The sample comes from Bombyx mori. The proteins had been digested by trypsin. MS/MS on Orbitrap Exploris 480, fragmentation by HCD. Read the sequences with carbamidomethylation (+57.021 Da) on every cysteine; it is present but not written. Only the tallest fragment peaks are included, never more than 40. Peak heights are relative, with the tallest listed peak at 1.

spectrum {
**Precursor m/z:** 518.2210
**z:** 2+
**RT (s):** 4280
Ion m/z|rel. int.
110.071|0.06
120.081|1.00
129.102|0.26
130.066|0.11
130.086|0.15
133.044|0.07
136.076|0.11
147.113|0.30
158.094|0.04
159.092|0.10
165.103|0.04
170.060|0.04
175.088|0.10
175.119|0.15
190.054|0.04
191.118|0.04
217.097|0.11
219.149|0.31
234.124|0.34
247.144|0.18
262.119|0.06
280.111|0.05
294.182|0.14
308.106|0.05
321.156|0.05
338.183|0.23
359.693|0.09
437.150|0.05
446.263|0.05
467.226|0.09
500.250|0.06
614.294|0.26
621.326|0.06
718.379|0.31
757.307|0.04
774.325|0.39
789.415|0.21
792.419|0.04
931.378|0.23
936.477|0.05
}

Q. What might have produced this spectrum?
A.
#1 NFCFEYR (99%)

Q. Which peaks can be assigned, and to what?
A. imm(F) = 120.081, imm(C(cam)) = 133.044, imm(Y) = 136.076, y1-NH3 = 158.094, y1 = 175.119, a2 = 234.124, b2 = 262.119, int(FC-CO) = 280.111, int(FC) = 308.106, y2-NH3 = 321.156, y2 = 338.183, int(CFE) = 437.150, y3 = 467.226, y4 = 614.294, y5 = 774.325

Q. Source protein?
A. Uncharacterized protein (A0A8R1WP17), residues 208 to 214 (other genes whose proteins hold it: 1).

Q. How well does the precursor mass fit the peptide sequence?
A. Referenced to the computed m/z of 518.2213, the error is -0.5 ppm.